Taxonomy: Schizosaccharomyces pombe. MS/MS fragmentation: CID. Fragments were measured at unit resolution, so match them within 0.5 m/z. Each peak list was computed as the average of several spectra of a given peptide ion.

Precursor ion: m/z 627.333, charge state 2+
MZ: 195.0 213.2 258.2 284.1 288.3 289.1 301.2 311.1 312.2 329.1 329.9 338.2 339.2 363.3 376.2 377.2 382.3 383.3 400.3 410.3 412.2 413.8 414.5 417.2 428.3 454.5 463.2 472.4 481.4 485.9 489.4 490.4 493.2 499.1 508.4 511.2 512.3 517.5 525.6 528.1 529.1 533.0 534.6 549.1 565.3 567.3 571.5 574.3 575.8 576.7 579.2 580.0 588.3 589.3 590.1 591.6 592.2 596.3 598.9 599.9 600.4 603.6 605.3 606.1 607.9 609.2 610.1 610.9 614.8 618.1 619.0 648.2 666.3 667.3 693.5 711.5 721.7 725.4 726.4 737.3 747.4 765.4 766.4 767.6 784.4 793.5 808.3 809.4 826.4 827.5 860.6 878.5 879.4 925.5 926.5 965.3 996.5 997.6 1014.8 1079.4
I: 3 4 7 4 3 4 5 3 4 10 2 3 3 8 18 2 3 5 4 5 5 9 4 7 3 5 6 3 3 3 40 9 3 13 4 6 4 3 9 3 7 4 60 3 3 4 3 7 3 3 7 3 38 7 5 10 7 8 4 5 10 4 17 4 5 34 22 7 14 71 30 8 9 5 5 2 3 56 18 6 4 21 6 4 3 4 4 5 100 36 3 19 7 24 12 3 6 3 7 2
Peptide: GEAAVTHVLSNR [99%]
Formula: C52H88N18O18
Calculated monoisotopic mass: 1252.6524 Da
Intensity explained: 63%
Backbone bonds with an ion: 9 of 11
Order taken from the database: G1-E2, N11-R12
Peak assignments: 289.1 y2; 376.2 y3; 489.4 y4; 588.3 y5; 725.4 y6; 363.3 y6(2+); 826.4 y7; 413.8 y7(2+); 925.5 y8; 996.5 y9; 499.1 y9(2+); 534.6 y10(2+); 329.1 b4; 428.3 b5; 666.3 b7; 765.4 b8; 878.5 b9; 809.4 y7-17; 311.1 b4-18; 511.2 b6-18; 648.2 b7-18; 747.4 b8-18; 301.2 a4; 400.3 a5; 618.1 p-18(2+); 377.2 y3 M+1; 490.4 y4 M+1; 589.3 y5 M+1; 667.3 b7 M+1; 726.4 y6 M+1; 766.4 b8 M+1; 827.5 y7 M+1; 879.4 b9 M+1; 926.5 y8 M+1; 997.6 y9 M+1